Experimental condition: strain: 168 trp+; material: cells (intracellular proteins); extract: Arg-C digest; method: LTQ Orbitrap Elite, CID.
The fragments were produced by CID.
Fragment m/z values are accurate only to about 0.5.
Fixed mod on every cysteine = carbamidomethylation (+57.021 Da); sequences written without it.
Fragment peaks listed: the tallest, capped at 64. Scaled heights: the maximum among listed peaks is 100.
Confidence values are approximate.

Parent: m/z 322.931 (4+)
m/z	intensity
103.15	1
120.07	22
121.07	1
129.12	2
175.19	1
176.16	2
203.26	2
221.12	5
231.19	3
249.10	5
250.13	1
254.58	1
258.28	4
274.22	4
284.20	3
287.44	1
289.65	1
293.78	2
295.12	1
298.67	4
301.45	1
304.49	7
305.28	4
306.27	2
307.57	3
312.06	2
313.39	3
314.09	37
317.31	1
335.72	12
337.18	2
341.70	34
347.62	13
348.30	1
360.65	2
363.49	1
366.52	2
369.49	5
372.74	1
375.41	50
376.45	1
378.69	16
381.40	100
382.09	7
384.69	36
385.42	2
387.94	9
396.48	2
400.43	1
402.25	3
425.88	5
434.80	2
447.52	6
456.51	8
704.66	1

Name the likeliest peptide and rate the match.
FTEHTSAIKVR, 99%

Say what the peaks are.
y10+++ 381.40
immonium F 120.07
b7-H2O++ or y7-H2O++ 378.69
y9+++ 347.62
y7++ or b7++ 387.94
y8++ 456.51
b2+ 249.10
a2+ 221.12
y2+ 274.22
y3+ 402.25
b2-H2O+ 231.19
y6++ 337.18
y5++ 293.78

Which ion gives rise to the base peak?
The ion observed at m/z 381.40 is y10+++. It represents the last 10 residues (TEHTSAIKVR), charge 3+.

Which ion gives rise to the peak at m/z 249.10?
The m/z 249.10 peak is b2+, meaning the first 2 residues (FT), charge 1+.

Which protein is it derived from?
Transcription attenuation protein MtrB (mtrB, P19466), residues 48 to 58.